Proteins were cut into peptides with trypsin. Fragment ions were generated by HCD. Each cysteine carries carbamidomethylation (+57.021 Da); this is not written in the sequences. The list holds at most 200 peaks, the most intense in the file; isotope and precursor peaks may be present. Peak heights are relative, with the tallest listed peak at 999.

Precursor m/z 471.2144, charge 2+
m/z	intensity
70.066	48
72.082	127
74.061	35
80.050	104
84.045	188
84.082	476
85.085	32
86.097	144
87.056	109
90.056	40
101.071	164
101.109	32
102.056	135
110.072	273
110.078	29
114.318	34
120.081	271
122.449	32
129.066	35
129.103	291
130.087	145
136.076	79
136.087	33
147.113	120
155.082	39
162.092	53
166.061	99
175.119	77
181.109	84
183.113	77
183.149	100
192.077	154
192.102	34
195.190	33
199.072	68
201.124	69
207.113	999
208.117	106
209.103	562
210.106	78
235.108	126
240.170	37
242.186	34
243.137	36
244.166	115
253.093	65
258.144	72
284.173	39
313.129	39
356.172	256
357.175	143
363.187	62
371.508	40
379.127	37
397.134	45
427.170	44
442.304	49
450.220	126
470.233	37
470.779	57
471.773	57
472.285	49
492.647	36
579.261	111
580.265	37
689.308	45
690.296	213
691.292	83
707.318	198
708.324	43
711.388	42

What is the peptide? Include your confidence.
1. SFQESSEK, high

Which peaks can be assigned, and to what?
147.113 [y1 +K] | 363.187 [y3 +SE] | 450.220 [y4 +S] | 579.261 [y5 +E] | 707.318 [y6 +Q] | 235.108 [b2 +SF] | 129.103 [y1-H2O] | 130.087 [y1-NH3] | 258.144 [y2-H2O] | 689.308 [y6-H2O] | 690.296 [y6-NH3] | 207.113 [a2] | 84.045 [Imm-E-H2O] | 84.082 [Imm-K-NH3] | 101.071 [Imm-Q] | 101.109 [Imm-K] | 102.056 [Imm-E] | 120.081 [Imm-F] | 85.085 [Imm-K-NH3 13C] | 208.117 [a2 13C] | 580.265 [y5 13C] | 708.324 [y6 13C]

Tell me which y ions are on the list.
y1, y3, y4, y5 and y6.

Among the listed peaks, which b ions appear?
b2.